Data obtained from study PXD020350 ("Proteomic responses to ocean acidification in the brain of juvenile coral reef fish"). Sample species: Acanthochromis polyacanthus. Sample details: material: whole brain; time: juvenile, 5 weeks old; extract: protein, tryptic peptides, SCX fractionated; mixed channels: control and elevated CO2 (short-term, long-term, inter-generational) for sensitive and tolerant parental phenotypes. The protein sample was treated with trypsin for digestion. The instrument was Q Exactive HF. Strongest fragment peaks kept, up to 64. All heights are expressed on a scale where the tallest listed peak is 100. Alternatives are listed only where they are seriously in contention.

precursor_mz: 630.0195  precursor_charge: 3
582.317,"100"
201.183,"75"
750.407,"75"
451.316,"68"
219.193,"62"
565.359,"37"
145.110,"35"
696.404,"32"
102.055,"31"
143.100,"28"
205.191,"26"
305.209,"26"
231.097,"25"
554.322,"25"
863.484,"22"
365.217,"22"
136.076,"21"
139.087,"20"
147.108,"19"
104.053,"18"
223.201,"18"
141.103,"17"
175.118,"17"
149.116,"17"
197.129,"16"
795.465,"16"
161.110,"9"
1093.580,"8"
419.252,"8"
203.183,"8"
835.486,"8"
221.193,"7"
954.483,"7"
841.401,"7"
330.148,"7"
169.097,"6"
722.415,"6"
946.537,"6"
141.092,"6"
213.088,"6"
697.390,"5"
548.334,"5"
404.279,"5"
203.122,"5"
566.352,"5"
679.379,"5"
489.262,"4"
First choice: [+304.2054]-GGYPALTEVMNK[+304.2054] (99%)
Chemical formula: C70[13C]14H138N20[15N]2O24S; Intensity explained: 56%; Cleavages seen: 9 of 11; Neutral mass: 1887.037 Da; Stretches of unproven order: G1-G2, T7-E8
Ion assignments: 102.055: imm. E, 104.053: imm. M, 136.076: imm. Y, 141.103: int PA-CO, 169.097: int PA, 213.088: int TE-H2O, 231.097: int TE, 305.209: intact tag, 419.252: b2, 451.316: y1, 548.334: y2-NH3, 554.322: a3, 565.359: y2, 582.317: b3, 679.379: b4, 696.404: y3, 722.415: a5, 750.407: b5, 795.465: y4, 863.484: b6, 946.537: b7-H2O, 1093.580: b8